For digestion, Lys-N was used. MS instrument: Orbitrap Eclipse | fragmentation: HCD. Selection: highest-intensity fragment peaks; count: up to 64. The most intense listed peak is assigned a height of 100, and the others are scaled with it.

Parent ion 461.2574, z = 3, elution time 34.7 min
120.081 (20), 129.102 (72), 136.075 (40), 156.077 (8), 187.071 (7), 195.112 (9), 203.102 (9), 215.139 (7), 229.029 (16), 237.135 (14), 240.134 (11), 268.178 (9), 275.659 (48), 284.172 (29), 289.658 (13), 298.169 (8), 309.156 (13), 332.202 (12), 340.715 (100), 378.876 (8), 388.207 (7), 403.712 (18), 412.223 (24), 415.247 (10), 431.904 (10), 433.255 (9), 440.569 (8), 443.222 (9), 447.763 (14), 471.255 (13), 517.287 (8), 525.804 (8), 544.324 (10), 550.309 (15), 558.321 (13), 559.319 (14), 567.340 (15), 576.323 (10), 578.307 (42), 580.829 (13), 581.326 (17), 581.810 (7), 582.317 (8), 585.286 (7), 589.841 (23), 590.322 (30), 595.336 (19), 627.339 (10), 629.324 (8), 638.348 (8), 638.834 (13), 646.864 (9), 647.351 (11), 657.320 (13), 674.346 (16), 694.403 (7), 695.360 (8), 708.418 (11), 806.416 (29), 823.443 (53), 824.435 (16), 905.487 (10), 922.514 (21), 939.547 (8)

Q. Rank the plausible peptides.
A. KRFYLDVKQNA 99%

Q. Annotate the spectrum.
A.
120.081  immonium F
136.075  immonium Y
187.071  y2-NH3
268.178  b2-NH3
289.658  b4-NH3++
298.169  b4++
403.712  b6-NH3++
412.223  b6++
415.247  b3-NH3
443.222  y4-NH3
471.255  internal-DVKQ
517.287  b8-NH3++
525.804  b8++
559.319  y5
567.340  a4
578.307  b4-NH3
580.829  b9-H2O++
581.326  b9-NH3++
589.841  b9++
595.336  b4
627.339  y10++
638.348  b10-NH3++
646.864  b10++
657.320  y6-NH3
674.346  y6
708.418  b5
806.416  b6-NH3
823.443  b6
905.487  b7-NH3
922.514  b7

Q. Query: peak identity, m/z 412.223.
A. The ion observed at m/z 412.223 is b6++. It represents the first 6 residues (KRFYLD), charge 2+.

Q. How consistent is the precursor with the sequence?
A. From the calculated m/z, 461.2577, an error of -0.7 ppm follows.

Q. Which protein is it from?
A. Transcriptional regulator protein Pur-beta (PURB, Q96QR8), residues 44 to 54 (shared; other genes: 1).